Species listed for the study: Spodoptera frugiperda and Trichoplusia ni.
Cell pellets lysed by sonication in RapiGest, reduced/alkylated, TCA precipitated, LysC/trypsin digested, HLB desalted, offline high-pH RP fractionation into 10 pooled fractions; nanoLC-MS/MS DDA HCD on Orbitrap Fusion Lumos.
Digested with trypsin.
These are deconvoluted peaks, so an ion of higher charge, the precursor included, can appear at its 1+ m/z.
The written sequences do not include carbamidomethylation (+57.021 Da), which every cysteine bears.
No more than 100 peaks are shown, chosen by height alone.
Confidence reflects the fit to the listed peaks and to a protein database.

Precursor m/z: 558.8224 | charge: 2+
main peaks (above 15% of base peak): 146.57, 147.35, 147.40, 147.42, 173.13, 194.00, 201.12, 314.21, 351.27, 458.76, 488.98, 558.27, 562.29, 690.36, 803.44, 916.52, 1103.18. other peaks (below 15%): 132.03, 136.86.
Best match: TVIIQGDSRK
Confidence: 0.90
Not ruled out: none close
Molecular formula: C47H85N15O16; Theoretical neutral mass: 1115.6299 Da; Precursor error: +0.3 ppm; Intensity explained: 68%; Measured neutral mass: 1115.630 Da; Order taken from the database: T1-V2, G6-K10
Ion assignments: 173.13 [a2], 201.12 [b2], 916.52 [y8], 803.44 [y7], 690.36 [y6], 314.21 [b3], 562.29 [y5], 458.76 [y8^2+]